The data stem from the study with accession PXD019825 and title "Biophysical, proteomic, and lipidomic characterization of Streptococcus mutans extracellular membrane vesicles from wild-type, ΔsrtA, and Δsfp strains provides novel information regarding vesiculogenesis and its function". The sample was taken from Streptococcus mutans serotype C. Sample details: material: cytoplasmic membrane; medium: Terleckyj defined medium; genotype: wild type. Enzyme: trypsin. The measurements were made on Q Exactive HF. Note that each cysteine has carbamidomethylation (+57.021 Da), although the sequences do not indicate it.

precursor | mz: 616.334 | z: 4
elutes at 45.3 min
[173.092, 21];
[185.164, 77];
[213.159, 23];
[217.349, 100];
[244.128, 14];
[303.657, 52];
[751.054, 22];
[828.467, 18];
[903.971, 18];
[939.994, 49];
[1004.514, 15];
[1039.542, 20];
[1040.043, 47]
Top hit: IVTAAEAEAEKDRLHGVGIAQQR
Certainty: toss-up
Precursor neutral mass: 2461.307 Da
Peaks accounted for:
[173.092, 21] ?;
[185.164, 77] a2;
[213.159, 23] b2;
[217.349, 100] ?;
[244.128, 14] int(TAA);
[303.657, 52] ?;
[751.054, 22] ?;
[828.467, 18] y8;
[903.971, 18] y16++;
[939.994, 49] ?;
[1004.514, 15] ?;
[1039.542, 20] y19++;
[1040.043, 47] y19++ iso1